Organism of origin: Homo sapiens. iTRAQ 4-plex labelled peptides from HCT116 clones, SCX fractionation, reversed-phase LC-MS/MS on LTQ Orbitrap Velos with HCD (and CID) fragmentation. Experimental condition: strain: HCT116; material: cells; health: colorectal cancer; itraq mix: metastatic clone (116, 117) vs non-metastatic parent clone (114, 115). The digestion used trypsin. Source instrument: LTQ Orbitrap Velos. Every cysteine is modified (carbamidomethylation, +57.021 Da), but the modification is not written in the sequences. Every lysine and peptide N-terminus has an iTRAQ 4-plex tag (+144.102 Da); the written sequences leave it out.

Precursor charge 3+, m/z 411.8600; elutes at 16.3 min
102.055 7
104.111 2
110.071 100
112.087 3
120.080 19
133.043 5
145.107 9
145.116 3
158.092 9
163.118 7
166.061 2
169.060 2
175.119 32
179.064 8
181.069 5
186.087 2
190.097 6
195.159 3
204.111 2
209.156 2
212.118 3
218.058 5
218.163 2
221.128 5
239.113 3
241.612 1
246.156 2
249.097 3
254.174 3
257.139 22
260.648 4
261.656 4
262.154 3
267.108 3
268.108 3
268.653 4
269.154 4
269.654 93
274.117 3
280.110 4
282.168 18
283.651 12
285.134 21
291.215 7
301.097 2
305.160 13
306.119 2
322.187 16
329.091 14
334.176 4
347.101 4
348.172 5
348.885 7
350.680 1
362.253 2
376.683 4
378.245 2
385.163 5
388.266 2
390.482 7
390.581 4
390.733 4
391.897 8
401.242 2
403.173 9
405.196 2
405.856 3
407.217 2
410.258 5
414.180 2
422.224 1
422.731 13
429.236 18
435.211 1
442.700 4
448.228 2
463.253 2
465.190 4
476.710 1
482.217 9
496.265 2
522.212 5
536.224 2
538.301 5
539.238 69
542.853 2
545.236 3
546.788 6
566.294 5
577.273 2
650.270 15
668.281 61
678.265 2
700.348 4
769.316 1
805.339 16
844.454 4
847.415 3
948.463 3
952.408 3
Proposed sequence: HFHEGCFR
P(correct): 99%
Mods: only the fixed ones
Precursor error: -4.0 ppm
Matched intensity: 65%
Backbone bonds with an ion: 7 of 7
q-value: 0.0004
From protein: Four and a half LIM domains protein 3 (FHL3, Q13643)
Location: 60-67
Species: Homo sapiens
Neutral mass: 1232.558 Da
Fragment ions: y1 +R at 175.12 | y2 +F at 322.19 | y3 +C at 482.22 | y3 2+ at 241.61 | y4 +G at 539.24 | y5 +E at 668.28 | y6 +H at 805.34 | y6 2+ at 403.17 | y7 +F at 952.41 | y7 2+ at 476.71 | b1 +H at 282.17 | b2 +F at 429.24 | b3 +H at 566.29 | b3 2+ at 283.65 | b4 2+ +E at 348.17 | b5 2+ +G at 376.68 | y1-NH3 at 158.09 | y2-NH3 at 305.16 | y3-NH3 at 465.19 | y4-NH3 at 522.21 | y5-H2O at 650.27 | a1 at 254.17 | a2 at 401.24 | a3 at 538.30 | precursor-H2O 3+ at 405.86 | int GC at 218.06 | int HE-CO at 239.11 | int HE-H2O at 249.10 | int FH-CO at 257.14 | int HE at 267.11 | int FH at 285.13 | int EGC-H2O at 329.09 | int EGC at 347.10 | int FHE at 414.18 | imm. E at 102.06 | imm. H at 110.07 | imm. R-NH3 at 112.09 | imm. F at 120.08 | imm. C(cam) at 133.04 | intact tag at 145.11